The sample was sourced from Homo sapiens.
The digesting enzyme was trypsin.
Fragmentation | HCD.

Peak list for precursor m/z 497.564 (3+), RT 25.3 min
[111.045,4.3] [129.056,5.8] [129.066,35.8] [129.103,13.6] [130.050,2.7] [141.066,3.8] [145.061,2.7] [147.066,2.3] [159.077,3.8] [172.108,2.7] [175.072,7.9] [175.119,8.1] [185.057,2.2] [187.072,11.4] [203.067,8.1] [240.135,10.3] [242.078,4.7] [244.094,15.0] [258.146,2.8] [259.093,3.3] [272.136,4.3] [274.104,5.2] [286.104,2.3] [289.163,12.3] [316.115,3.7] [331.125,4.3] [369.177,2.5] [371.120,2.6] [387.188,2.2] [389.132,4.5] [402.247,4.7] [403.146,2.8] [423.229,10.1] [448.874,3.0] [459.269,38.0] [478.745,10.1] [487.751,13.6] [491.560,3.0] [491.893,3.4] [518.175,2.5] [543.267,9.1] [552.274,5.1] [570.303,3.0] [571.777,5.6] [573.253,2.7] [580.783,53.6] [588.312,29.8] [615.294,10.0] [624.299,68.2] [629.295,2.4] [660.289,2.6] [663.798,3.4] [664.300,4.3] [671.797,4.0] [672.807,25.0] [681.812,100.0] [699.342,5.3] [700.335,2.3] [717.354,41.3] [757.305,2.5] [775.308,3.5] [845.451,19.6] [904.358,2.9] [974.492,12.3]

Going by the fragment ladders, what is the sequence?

Converting the precursor at m/z 497.564 (3+) to neutral mass gives 1489.670 Da.

y series read C-terminus first; origin at water plus a proton (19.018):
y1 175.119: +156.101 = R
y2 289.163: +114.044 = N
y3 402.247: +113.084 = L/I
y4 459.269: +57.022 = G
y5 588.312: +129.043 = E
y6 717.354: +129.042 = E
y7 845.451: +128.097 = K
y8 974.492: +129.041 = E
Remaining mass between the last y ion and MH+: 516.19 = a gap that this step does not resolve

b-ion series, N-terminus onward, starting at 1.007 (a proton):
b? 129.066: +128.059 = maybe Q, or A + G; order not shown
b? 244.094: +115.028 = D
b? 331.125: +87.031 = S

Given the precursor mass, the b ion at 331.125 and the y ion at 974.492 break bonds that are 186.07 apart: maybe W, or A + D, or E + G; order not shown

That gives [128.059]DS[186.07]EKEEGLNR; these steps do not settle the rest. Read L as L or I.

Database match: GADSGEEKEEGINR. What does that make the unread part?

Gap 128.059 -> GA (128.059)
Gap 186.07 -> GE (186.064)
Total: 1489.664 Da calculated, 1489.670 Da from the precursor.

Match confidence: high, 99%
Peak identities: 681.812 = y12^2+ | 624.299 = y11^2+ | 580.783 = y10^2+ | 717.354 = y6 | 459.269 = y4 | 129.066 = b2 | 588.312 = y5 | 672.807 = y12-18^2+ | 845.451 = y7 | 244.094 = b3 | 487.751 = y8^2+ | 974.492 = y8 | 289.163 = y2 | 187.072 = internal AD | 240.135 = internal EK-18 | 423.229 = y7^2+ | 478.745 = y8-18^2+ | 615.294 = y11-18^2+ | 543.267 = y9-18^2+ | 175.119 = y1 | 203.067 = internal DS | 175.072 = internal DS-28 | 571.777 = y10-18^2+ | 699.342 = y6-18 | 274.104 = internal ADS | 552.274 = y9^2+ | 402.247 = y3 | 389.132 = internal DSGE | 331.125 = b4 | 272.136 = y2-17 | 159.077 = internal AD-28 | 316.115 = internal GEE | 491.893 = precursor-17^3+ | 259.093 = internal EE | 491.560 = precursor-18^3+ | 570.303 = y5-18 | 403.146 = internal SGEE | 258.146 = internal EK | 145.061 = internal SG | 757.305 = b8-17 | 369.177 = internal EEK-18 | 700.335 = y6-17 | 185.057 = internal DS-18 | 387.188 = internal EEK